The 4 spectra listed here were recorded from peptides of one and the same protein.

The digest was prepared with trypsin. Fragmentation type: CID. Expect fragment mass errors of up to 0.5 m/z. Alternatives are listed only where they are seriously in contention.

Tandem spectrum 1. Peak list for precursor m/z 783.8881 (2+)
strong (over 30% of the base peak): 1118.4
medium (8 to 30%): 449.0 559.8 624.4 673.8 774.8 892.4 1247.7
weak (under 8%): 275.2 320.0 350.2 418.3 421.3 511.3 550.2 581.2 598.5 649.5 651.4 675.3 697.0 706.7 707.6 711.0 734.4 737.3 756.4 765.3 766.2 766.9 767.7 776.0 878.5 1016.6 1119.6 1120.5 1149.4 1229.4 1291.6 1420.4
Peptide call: GYVEPEPDVYTGLK (99%)
Fragment annotation:
y4 418.3
y5 581.2
y8 892.4
y10 1118.4
y10^2 559.8
y11 1247.7
y11^2 624.4
y12^2 673.8
b3 320.0
b4 449.0
b6 675.3
b10 1149.4
b13 1420.4
y11-18 1229.4
a4 421.3
parent-18^2 774.8
y10+i 1119.6

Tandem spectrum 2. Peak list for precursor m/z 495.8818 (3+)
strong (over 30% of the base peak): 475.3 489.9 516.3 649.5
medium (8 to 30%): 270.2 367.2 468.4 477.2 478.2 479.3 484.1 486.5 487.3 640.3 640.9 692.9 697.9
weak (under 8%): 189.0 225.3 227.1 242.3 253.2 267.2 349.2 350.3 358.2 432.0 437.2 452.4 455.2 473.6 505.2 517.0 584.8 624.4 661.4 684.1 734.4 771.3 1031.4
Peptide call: TSEHPYFM(ox)QSDK (99%)
Fragment annotation:
y3 349.2
y4 477.2
y5 624.4
y6 771.3
y8 1031.4
y8^2 516.3
y9^2 584.8
y10^2 649.5
y11^2 692.9
b2 189.0
b4 455.2
b6^2 358.2
b7^2 432.0
b8^2 505.2
y10-18^2 640.3
b4-18 437.2
b11-18^2 661.4
parent-18^3 489.9

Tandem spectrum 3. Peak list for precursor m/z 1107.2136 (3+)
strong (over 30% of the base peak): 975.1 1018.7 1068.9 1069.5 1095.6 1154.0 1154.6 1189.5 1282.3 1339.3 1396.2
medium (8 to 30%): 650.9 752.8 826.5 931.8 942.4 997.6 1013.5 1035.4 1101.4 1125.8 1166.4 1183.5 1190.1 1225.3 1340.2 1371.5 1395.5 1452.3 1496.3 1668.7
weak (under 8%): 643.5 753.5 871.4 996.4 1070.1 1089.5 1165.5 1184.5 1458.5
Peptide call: SELSLINNAAGITSSPIFGFDEDYSQYKPR (99%)
Fragment annotation:
y10^2 650.9
y12^2 752.8
y15^2 931.8
y16^2 975.1
y17^2 1018.7
y18^2 1068.9
y19^2 1125.8
y20^2 1154.0
y21^2 1189.5
y22^2 1225.3
y23^2 1282.3
y24^2 1339.3
y25^2 1396.2
y26^2 1452.3
y27^3 997.6
y28^3 1035.4
b6 643.5
b8 871.4
b9 942.4
b10 1013.5
b12 1183.5
b14 1371.5
b15 1458.5
b17 1668.7
b10-17 996.4
b12-18 1165.5
parent-18^3 1101.4
b12+i 1184.5

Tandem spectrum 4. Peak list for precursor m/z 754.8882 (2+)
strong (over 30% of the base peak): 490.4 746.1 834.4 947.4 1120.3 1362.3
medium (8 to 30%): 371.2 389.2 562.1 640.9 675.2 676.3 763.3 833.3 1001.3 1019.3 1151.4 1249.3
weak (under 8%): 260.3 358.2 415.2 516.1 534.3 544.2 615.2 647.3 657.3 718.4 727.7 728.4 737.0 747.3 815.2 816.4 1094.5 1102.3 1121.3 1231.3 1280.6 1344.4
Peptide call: DIEGFLASWTELK (99%)
Fragment annotation:
y2 260.3
y3 389.2
y4 490.4
y6 763.3
y7 834.4
y8 947.4
y9 1094.5
y10 1151.4
y11 1280.6
y11^2 640.9
b3 358.2
b4 415.2
b5 562.1
b6 675.2
b8 833.3
b9 1019.3
b10 1120.3
b11 1249.3
b12 1362.3
y3-18 371.2
b5-18 544.2
b6-18 657.3
b7-18 728.4
b8-18 815.2
b9-18 1001.3
b10-18 1102.3
b11-18 1231.3
b12-18 1344.4
a5 534.3
parent-18^2 746.1
b10+i 1121.3

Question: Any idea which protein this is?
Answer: DUF3160 domain-containing protein (SAMN02745229_03167, A0A1M6BJ46, Butyrivibrio fibrisolvens).

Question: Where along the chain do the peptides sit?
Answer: SELSLINNAAGITSSPIFGFDEDYSQYKPR (244-273), TSEHPYFMQSDK (507-518), DIEGFLASWTELK (523-535), GYVEPEPDVYTGLK (560-573).

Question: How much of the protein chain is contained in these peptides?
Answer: Covered: 69 of 757 residues = 9%.